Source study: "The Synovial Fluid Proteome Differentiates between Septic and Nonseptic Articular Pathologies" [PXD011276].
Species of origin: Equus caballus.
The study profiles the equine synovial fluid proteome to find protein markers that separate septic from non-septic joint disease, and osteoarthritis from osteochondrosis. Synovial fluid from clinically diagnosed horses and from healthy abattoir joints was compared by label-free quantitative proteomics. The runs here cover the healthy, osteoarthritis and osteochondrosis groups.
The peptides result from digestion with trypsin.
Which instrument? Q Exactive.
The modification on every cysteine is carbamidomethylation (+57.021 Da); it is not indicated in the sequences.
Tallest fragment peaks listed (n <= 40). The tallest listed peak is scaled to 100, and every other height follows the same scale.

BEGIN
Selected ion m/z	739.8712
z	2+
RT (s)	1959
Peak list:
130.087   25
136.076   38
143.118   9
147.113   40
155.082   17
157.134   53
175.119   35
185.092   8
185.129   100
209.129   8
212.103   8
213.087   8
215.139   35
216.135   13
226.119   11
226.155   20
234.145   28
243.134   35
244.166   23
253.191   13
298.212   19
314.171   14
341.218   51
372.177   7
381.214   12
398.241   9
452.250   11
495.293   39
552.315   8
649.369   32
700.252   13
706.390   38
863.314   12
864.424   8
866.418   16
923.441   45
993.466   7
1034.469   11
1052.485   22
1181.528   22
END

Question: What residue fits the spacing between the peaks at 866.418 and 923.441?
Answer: Observed difference: 57.023. Matching residue: glycine (G). Residue mass: 57.021.

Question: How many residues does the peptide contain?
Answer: 15 residues.

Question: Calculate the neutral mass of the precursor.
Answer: Using (m/z − 1.00728) × 2, the mass is 1477.728 Da.

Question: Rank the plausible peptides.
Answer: LALEEGCGPGPGPPK 0.99

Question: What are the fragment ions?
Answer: {"y1 +K": 147.113, "y2 +P": 244.166, "y3 +P": 341.218, "y4 +G": 398.241, "y5 +P": 495.293, "y6 +G": 552.315, "y7 +P": 649.369, "y8 +G": 706.390, "y9 +C": 866.418, "y10 +G": 923.441, "y11 +E": 1052.485, "y12 +E": 1181.528, "b2 +LA": 185.129, "b3 +L": 298.212, "y1-NH3": 130.087, "y2-H2O": 226.155, "y4-NH3": 381.214, "y11-H2O": 1034.469, "a2": 157.134, "internal GP": 155.082, "internal GPG": 212.103, "internal LE-CO": 215.139, "internal LE": 243.134, "internal ALE": 314.171, "internal LEE": 372.177}

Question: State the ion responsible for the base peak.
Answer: For m/z 185.129, the assignment is b2: the first 2 residues (LA), charge 1+.

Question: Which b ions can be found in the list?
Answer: b2 and b3.